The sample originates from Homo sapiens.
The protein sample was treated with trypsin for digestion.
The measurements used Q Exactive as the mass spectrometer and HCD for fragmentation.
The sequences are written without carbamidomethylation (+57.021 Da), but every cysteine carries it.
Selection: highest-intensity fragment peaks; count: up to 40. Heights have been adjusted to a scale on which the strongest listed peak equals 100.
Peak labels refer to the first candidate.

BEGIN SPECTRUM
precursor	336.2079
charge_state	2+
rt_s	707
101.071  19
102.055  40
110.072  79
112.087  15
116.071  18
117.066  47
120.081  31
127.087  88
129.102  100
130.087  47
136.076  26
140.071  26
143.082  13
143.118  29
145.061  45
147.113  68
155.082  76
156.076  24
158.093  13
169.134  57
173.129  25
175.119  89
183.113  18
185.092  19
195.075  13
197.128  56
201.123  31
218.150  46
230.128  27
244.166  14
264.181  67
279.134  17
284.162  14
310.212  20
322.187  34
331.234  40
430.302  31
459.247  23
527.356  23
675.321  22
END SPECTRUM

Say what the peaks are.
147.113 = y1 +K, 218.150 = y2 +A, 331.234 = y3 +I, 430.302 = y4 +V, 527.356 = y5 +P, 264.181 = y5 2+, 145.061 = b2 +SG, 129.102 = y1-H2O, 130.087 = y1-NH3, 201.123 = y2-NH3, 117.066 = a2, 310.212 = PVI internal

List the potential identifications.
SGPVIAK
Est. probability: 0.99

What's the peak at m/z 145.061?
Identity of m/z 145.061: b2 - the first 2 residues (SG), charge 1+.

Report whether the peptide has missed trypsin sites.
Zero missed sites.

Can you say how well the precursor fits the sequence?
From the calculated m/z, 336.2080, an error of -0.2 ppm follows.